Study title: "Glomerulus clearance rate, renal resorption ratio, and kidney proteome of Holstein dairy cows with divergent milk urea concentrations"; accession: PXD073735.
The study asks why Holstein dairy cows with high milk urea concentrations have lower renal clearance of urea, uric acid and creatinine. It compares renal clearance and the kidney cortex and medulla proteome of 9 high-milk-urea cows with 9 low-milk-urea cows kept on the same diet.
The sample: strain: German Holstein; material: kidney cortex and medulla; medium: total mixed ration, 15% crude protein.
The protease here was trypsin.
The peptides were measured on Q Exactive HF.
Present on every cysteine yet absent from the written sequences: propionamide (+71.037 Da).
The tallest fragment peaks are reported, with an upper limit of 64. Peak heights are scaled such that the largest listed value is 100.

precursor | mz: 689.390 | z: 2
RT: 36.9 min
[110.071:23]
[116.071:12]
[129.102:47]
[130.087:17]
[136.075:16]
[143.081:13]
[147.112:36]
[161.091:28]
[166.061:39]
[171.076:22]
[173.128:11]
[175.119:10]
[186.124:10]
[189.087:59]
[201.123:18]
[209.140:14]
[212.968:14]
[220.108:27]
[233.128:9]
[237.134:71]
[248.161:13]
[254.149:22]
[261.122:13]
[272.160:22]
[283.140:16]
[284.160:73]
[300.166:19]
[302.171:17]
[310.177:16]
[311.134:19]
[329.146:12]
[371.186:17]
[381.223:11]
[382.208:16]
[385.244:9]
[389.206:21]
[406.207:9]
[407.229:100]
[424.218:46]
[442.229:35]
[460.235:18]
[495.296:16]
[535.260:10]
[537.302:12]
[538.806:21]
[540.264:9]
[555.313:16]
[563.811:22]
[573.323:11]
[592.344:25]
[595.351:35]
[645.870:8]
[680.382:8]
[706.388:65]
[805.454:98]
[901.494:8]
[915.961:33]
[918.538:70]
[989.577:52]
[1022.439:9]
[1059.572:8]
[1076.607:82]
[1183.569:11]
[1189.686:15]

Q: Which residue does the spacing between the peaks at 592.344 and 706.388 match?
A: Gap of 114.044 observed, consistent with residue mass 114.043 for asparagine (N).

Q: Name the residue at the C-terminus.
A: Lysine, K.

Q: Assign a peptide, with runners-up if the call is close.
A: STLSALVNGKPYK
Match confidence: near certain, 99%

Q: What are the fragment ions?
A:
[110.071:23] unassigned
[116.071:12] unassigned
[129.102:47] y1-H2O
[130.087:17] y1-NH3
[136.075:16] imm Y
[143.081:13] unassigned
[147.112:36] y1
[161.091:28] a2
[166.061:39] unassigned
[171.076:22] b2-H2O
[173.128:11] internal-LS-CO
[175.119:10] unassigned
[186.124:10] internal-GK
[189.087:59] b2
[201.123:18] internal-LS
[209.140:14] unassigned
[212.968:14] unassigned
[220.108:27] unassigned
[233.128:9] internal-PY-CO
[237.134:71] unassigned
[248.161:13] unassigned
[254.149:22] internal-LSA-H2O
[261.122:13] internal-PY
[272.160:22] internal-LSA
[283.140:16] unassigned
[284.160:73] b3-H2O
[300.166:19] internal-NGK
[302.171:17] b3
[310.177:16] y2
[311.134:19] unassigned
[329.146:12] unassigned
[371.186:17] unassigned
[381.223:11] unassigned
[382.208:16] unassigned
[385.244:9] internal-LSAL
[389.206:21] b4
[406.207:9] unassigned
[407.229:100] y3
[424.218:46] unassigned
[442.229:35] b5-H2O
[460.235:18] b5
[495.296:16] y9 2+
[535.260:10] unassigned
[537.302:12] unassigned
[538.806:21] y10 2+
[540.264:9] unassigned
[555.313:16] b6-H2O
[563.811:22] unassigned
[573.323:11] b6
[592.344:25] y5
[595.351:35] y11 2+
[645.870:8] y12 2+
[680.382:8] parent-H2O 2+
[706.388:65] y6
[805.454:98] y7
[901.494:8] unassigned
[915.961:33] unassigned
[918.538:70] y8
[989.577:52] y9
[1022.439:9] unassigned
[1059.572:8] y10-NH3
[1076.607:82] y10
[1183.569:11] unassigned
[1189.686:15] y11

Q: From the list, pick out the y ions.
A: y1, y2, y3, y5, y6, y7, y8, y9, y10, y11 and y12.